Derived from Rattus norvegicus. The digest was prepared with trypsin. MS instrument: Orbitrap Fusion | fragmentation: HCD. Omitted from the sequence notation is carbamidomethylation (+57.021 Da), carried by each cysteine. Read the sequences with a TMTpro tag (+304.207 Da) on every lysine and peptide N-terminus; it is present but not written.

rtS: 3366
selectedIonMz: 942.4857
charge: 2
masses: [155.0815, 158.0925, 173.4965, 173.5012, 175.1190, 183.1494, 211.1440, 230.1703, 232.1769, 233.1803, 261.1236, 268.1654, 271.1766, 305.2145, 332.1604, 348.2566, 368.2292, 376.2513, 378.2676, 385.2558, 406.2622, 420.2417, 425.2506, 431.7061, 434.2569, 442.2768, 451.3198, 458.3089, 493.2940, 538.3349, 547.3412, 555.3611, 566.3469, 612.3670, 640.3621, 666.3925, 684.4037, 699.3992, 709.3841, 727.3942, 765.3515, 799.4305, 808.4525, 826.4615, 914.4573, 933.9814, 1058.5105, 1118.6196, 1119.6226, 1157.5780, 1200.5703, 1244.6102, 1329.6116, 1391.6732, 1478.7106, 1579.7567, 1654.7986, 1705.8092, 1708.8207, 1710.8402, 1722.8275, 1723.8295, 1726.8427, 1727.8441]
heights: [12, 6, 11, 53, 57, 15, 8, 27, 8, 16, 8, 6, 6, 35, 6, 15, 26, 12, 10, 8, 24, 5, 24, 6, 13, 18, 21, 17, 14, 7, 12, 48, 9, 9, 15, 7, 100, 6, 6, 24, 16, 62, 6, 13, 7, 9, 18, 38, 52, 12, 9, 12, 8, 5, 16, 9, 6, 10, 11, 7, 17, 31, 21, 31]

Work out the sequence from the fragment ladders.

A neutral mass of 1882.957 Da follows from the precursor at m/z 942.4857 with charge 2+.

y ions in order from the C-terminus, measured from water plus a proton (19.018):
y1 175.1190: +156.1012 = R
y3 385.2558: +210.1368 = tentatively L/I + P, order unknown
y4 442.2768: +57.0210 = G
y5 555.3611: +113.0843 = L/I
y6 684.4037: +129.0426 = E
y7 799.4305: +115.0268 = D
y8 914.4573: +115.0268 = D
y10 1058.5105: +144.0532 = tentatively G + S, order unknown
y11 1157.5780: +99.0675 = V
y12 1244.6102: +87.0322 = S
y13 1391.6732: +147.0630 = F
y14 1478.7106: +87.0374 = S
The whole peptide (MH+) lies 405.25 above the last y ion, matching T with the terminal +304.21

b ladder, starting at 1.007 for a proton, read from the N-terminus:
b1 406.2622: +405.2549 = T with the terminal +304.21
b2 493.2940: +87.0318 = S
b3 640.3621: +147.0681 = F
b4 727.3942: +87.0321 = S
b5 826.4615: +99.0673 = V
b? 1200.5703: +374.1088 = a stretch that the mass alone does not identify
b? 1329.6116: +129.0413 = E

Partial sequence: TSFSV[gap 144.0532]DDELG[gap 210.1368]R. Each L may be isoleucine.

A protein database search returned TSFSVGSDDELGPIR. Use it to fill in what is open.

Gap 144.0532 -> GS (144.053)
Gap 210.1368 -> PI (210.137)
The peptide's calculated mass is 1882.960 Da.

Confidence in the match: 99%
Explained peaks:
ion	m/z
y1	175.1190
y3	385.2558
y4	442.2768
y5	555.3611
y6	684.4037
y7	799.4305
y8	914.4573
y10	1058.5105
y11	1157.5780
y12	1244.6102
y13	1391.6732
y14	1478.7106
b1	406.2622
b2	493.2940
b3	640.3621
b4	727.3942
b5	826.4615
b9	1200.5703
b10	1329.6116
y1-NH3	158.0925
y2-NH3	271.1766
y3-NH3	368.2292
y4-NH3	425.2506
y5-NH3	538.3349
y6-H2O	666.3925
b4-H2O	709.3841
b5-H2O	808.4525
a1	378.2676
a3	612.3670
a4	699.3992
p-NH3 2+	933.9814
int GP	155.0815
int PI-CO	183.1494
int PI	211.1440
int LGP	268.1654
cleaved tag	305.2145